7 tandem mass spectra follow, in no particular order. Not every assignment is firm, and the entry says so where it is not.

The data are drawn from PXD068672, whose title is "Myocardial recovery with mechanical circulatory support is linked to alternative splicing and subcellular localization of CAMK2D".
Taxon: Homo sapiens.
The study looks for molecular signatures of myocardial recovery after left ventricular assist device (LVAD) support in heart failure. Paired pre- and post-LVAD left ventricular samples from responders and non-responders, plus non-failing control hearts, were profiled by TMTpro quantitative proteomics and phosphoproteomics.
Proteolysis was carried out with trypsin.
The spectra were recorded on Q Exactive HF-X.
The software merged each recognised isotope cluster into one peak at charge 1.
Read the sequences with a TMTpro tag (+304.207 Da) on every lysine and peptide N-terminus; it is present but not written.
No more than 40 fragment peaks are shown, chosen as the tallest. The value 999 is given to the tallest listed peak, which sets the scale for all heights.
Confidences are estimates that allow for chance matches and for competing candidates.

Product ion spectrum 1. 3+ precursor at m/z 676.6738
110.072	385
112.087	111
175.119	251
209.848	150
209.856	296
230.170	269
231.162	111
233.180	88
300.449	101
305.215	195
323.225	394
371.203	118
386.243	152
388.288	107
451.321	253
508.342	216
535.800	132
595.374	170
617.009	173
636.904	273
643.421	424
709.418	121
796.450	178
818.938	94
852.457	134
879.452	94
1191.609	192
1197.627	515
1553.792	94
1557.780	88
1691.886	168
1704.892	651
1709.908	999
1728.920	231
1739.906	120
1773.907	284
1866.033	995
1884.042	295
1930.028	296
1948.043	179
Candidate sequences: {"RLS(+79.97)QSM(+15.99)ESNSGK": 0.99}
Cleavages seen: 7 of 11 | Species: Homo sapiens
Fragment annotation:
  112.087 imm. R-NH3
  231.162 b1++
  305.215 intact tag
  371.203 b3++
  386.243 b4-H3PO4++
  451.321 y1+
  508.342 y2+
  595.374 y3+
  643.421 b3-H3PO4+
  709.418 y4+
  796.450 y5+

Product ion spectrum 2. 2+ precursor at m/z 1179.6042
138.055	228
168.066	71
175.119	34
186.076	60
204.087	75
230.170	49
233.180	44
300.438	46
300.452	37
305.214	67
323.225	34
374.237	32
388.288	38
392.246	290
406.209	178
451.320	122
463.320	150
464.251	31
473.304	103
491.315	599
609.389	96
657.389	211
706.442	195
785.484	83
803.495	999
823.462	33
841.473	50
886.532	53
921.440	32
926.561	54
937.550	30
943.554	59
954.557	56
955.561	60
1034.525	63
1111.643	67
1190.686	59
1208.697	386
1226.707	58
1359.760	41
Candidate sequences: {"SVPS(+79.97)PSLPPAGT(+79.97)PPGTK": 0.98}
Cleavages seen: 6 of 16 | Species: Homo sapiens
Fragment annotation:
  305.214 intact tag
  392.246 b1+
  451.320 y1+
  463.320 a2+
  473.304 b2-H2O+
  491.315 b2+
  609.389 y3+
  657.389 b4-H3PO4+
  706.442 y4+
  785.484 y5-H2O+
  803.495 y5+
  841.473 b6-H3PO4+
  886.532 y6-H3PO4+
  921.440 b6-H2O+
  943.554 y7-H3PO4+
  954.557 b7-H3PO4+
  955.561 b7-H3PO4+ iso1
  1034.525 b7-H2O+
  1111.643 y9-H3PO4+
  1208.697 y10-H3PO4+

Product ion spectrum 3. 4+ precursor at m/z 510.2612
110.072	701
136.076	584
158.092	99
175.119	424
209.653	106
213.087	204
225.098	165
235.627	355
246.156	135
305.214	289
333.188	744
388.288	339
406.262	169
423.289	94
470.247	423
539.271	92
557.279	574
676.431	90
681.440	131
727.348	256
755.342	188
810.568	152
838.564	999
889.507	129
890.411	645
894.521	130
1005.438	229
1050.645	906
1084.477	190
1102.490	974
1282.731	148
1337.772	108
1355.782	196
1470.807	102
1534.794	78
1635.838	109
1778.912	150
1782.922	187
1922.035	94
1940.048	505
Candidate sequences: {"TKPDYS(+79.97)TSHSAR": 0.85, "TKPDYST(+79.97)SHSAR": 0.10}
Too few site-determining ions to place the modification firmly.
Cleavages seen: 8 of 11 | Species: Homo sapiens
Fragment annotation for the leading candidate:
  110.072 imm. H
  136.076 imm. Y
  158.092 y1-NH3+
  175.119 y1+
  213.087 int(PD)
  225.098 int(SH)
  235.627 y4++
  246.156 y2+
  305.214 intact tag
  333.188 y3+
  406.262 b1+
  470.247 y4+
  539.271 y5-H2O+
  557.279 y5+
  727.348 y7-H3PO4+
  810.568 a2+
  838.564 b2+
  890.411 y8-H3PO4+
  1005.438 y9-H3PO4+
  1050.645 b4+
  1102.490 y10-H3PO4+
  1282.731 b6-H3PO4+
  1470.807 b8-H3PO4+
  1534.794 y11-H3PO4+

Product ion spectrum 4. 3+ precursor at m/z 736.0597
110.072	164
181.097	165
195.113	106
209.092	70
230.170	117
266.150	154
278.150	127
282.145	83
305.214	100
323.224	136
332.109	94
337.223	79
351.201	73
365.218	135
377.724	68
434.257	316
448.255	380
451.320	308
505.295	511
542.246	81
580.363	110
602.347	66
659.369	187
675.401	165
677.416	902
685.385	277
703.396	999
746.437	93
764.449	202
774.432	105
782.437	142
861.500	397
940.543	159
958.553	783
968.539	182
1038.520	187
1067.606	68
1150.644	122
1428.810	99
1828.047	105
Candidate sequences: {"EAPTPPAVT(+79.97)PPSPEK": 0.99}
Cleavages seen: 12 of 14 | Species: Homo sapiens
Fragment annotation:
  195.113 int(PP)
  266.150 int(PPA)
  282.145 int(PPS)
  305.214 intact tag
  365.218 int(PPAV)
  434.257 b1+
  451.320 y1+
  505.295 b2+
  580.363 y2+
  602.347 b3+
  675.401 a4+
  677.416 y3+
  685.385 b4-H2O+
  703.396 b4+
  746.437 y4-H2O+
  764.449 y4+
  782.437 b5-H2O+
  861.500 y5+
  940.543 y6-H2O+
  958.553 y6+
  968.539 b7+
  1067.606 b8+
  1150.644 b9-H3PO4+

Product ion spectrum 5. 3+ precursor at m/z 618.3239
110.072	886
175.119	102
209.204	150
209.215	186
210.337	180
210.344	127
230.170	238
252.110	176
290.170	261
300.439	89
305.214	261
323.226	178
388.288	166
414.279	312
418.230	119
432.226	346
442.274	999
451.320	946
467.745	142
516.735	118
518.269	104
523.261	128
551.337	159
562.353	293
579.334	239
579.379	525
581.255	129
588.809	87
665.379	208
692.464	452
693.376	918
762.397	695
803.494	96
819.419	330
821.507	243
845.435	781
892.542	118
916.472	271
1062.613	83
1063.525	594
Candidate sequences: {"HHNS(+79.97)TAELQK": 0.70, "HHNST(+79.97)AELQK": 0.30}
Too few site-determining ions to place the modification firmly.
Species: Homo sapiens
Fragment annotation for the leading candidate:
  110.072 imm. H
  252.110 int(HN)
  290.170 b2++
  305.214 intact tag
  414.279 a1+
  432.226 b5-H3PO4++
  442.274 b1+
  451.320 y1+
  467.745 b6-H3PO4++
  516.735 b6++
  551.337 a2+
  562.353 y2-NH3+
  579.334 b2+
  579.379 y2+
  581.255 b7++
  588.809 b8-H3PO4++
  665.379 a3+
  692.464 y3+
  693.376 b3+
  762.397 b4-H3PO4+
  803.494 y4-H2O+
  821.507 y4+
  892.542 y5+
  1062.613 y7-H3PO4+
  1063.525 b7-H3PO4+

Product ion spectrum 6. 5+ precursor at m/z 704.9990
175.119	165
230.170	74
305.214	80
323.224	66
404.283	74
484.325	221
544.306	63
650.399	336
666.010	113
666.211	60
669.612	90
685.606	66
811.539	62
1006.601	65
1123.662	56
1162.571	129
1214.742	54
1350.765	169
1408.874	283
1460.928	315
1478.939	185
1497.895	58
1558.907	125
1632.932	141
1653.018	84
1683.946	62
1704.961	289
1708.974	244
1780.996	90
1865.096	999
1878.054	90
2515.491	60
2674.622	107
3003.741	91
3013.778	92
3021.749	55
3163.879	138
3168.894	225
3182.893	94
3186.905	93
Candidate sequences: {"QEEKPKPDPVLKS(+79.97)PS(+79.97)PVLR": 0.90}
Cleavages seen: 5 of 18 | Species: Homo sapiens
Fragment annotation:
  175.119 y1+
  305.214 intact tag
  484.325 y4+
  544.306 b2-H2O+
  650.399 y6-H3PO4+
  1123.662 b4+
  1558.907 y11-H3PO4+
  1653.018 b6+
  1865.096 b8+

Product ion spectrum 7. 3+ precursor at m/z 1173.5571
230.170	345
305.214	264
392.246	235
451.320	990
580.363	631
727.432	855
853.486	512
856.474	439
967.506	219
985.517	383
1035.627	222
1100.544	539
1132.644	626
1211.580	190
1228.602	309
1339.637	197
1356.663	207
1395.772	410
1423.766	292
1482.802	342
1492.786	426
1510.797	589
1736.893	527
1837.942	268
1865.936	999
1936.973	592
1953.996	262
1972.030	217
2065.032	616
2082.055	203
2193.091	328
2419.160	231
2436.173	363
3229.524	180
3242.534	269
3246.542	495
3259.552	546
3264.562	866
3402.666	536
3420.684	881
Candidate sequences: {"SFGTRPLSSGFS(+79.97)PEEAQQQDEEFEK": 0.60, "SFGTRPLS(+79.97)SGFSPEEAQQQDEEFEK": 0.20, "SFGTRPLSS(+79.97)GFSPEEAQQQDEEFEK": 0.20}
Too few site-determining ions to place the modification firmly.
Species: Homo sapiens
Fragment annotation for the leading candidate:
  305.214 intact tag
  392.246 b1+
  451.320 y1+
  580.363 y2+
  727.432 y3+
  853.486 b5+
  856.474 y4+
  967.506 y5-H2O+
  985.517 y5+
  1100.544 y6+
  1132.644 b8-H2O+
  1211.580 y7-NH3+
  1228.602 y7+
  1339.637 y8-NH3+
  1356.663 y8+
  1423.766 b11-H2O+
  1510.797 b12-H3PO4+
  1736.893 b14-H3PO4+
  1865.936 b15-H3PO4+
  1936.973 b16-H3PO4+
  2065.032 b17-H3PO4+
  2193.091 b18-H3PO4+
  2436.173 b20-H3PO4+